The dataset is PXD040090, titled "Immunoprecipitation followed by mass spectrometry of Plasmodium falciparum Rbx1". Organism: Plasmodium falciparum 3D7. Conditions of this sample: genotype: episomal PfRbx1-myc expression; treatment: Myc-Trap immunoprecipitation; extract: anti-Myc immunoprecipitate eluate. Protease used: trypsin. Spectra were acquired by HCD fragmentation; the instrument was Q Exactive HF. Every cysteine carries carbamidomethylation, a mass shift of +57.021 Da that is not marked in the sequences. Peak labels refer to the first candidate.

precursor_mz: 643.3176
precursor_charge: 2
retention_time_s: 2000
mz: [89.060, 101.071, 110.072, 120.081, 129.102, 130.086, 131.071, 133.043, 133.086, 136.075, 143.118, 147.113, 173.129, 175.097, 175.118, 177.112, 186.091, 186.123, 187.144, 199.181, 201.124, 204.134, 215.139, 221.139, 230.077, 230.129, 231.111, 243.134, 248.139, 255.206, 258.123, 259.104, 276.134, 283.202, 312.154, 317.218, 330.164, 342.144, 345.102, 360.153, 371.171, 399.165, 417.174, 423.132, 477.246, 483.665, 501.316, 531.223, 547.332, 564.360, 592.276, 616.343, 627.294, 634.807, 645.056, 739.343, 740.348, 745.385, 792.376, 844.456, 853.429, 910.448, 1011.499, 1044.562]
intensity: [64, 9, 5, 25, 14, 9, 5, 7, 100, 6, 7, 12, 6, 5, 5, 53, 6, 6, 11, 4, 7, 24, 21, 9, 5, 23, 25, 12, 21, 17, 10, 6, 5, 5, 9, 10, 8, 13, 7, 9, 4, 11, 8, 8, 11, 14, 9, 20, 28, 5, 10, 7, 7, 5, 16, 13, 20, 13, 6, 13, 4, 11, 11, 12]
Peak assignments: 147.11 y1 | 204.13 y2 | 317.22 y3 | 477.25 y4 | 592.28 y5 | 739.34 y6 | 276.13 b2 | 129.10 y1-H2O | 130.09 y1-NH3 | 186.12 y2-H2O | 258.12 b2-H2O | 360.15 b3-NH3 | 417.17 b4-NH3 | 101.07 a1 | 248.14 a2 | 634.81 precursor-NH3++ | 423.13 FDC internal | 120.08 immonium F | 133.04 immonium C(cam)
Matches: {"QFTGLFDCLGK": "99%"}
Elemental formula: C58H88N14O17S
Precursor mass error: +2.6 ppm
Source protein: ADP/ATP translocase (Q25692)
Precursor neutral mass: 1284.621 Da